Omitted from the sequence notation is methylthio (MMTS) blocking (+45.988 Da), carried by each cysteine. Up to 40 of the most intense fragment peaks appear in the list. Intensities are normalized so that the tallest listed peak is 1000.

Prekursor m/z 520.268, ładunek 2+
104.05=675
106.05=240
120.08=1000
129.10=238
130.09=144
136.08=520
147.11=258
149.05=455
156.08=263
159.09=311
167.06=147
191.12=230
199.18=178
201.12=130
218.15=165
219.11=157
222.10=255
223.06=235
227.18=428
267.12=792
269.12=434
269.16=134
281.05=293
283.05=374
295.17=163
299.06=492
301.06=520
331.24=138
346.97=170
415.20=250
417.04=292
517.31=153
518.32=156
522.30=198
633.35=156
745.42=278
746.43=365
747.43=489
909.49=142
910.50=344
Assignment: MYLDWLAK (prob. 0.99)
Modifications: none
Chemical formula: C50H74N10O12S
Intensity explained: 33%
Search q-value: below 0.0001
Organism: Saccharomyces cerevisiae
Order not shown by the fragments: M1-Y2, L3-D4
Peak annotations: 147.11 y(1)+ +K, 218.15 y(2)+ +A, 331.24 y(3)+ +L, 517.31 y(4)+ +W, 745.42 y(6)+ +LD, 129.10 y(1)-H2O+, 130.09 y(1)-NH3+, 201.12 y(2)-NH3+, 267.12 a(2)+, 415.20 internal-LDW, 104.05 imm(M), 136.08 imm(Y), 159.09 imm(W)

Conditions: The analysed material came from Saccharomyces cerevisiae. Recorded for this sample: material: mitochondria; method: Orbitrap Exploris 480, DDA positive mode. The proteins underwent trypsin digestion.